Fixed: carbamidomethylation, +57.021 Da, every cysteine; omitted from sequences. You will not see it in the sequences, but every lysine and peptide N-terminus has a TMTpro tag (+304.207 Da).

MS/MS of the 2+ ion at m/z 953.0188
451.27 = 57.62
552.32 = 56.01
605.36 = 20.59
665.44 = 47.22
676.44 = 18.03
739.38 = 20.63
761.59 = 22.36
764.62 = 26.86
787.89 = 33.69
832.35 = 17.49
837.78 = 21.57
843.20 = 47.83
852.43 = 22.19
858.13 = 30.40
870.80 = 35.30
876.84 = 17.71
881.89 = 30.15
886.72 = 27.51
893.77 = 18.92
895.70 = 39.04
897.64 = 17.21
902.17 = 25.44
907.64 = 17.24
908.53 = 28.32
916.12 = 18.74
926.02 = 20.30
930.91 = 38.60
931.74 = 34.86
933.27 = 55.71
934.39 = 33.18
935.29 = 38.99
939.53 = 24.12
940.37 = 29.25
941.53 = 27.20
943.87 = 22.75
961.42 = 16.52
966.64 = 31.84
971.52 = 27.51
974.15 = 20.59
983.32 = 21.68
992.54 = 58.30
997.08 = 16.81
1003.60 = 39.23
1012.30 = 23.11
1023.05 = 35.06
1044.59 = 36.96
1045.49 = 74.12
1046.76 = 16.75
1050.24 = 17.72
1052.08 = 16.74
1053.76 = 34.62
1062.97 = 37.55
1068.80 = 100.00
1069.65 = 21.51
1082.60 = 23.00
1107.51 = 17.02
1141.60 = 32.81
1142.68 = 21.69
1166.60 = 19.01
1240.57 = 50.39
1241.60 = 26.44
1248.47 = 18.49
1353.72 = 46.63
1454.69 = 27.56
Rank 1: FVNQQFQEEK
How sure: tentative, 40%
Other candidates: anything else [tentative, 60%]
What each peak is:
451.27: y1
665.44: b3
943.87: precursor-H2O 2+
1240.57: y7
1241.60: y7 M+1
1454.69: b9

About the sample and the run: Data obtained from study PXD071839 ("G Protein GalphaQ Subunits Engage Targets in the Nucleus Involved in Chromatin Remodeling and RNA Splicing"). The sample was obtained from Homo sapiens. Recorded for this sample: strain: HEK293A; material: cells; extract: streptavidin pulldown of biotinylated proteins; multiplexed conditions: Galphaq(Q209L)-TurboID, Galphaq(wild type)-TurboID, TurboID-CaaX control. Digestion of the proteins employed trypsin. Data were collected with CID fragmentation on Orbitrap Fusion. MS2 resolution: low (0.5 m/z tolerance).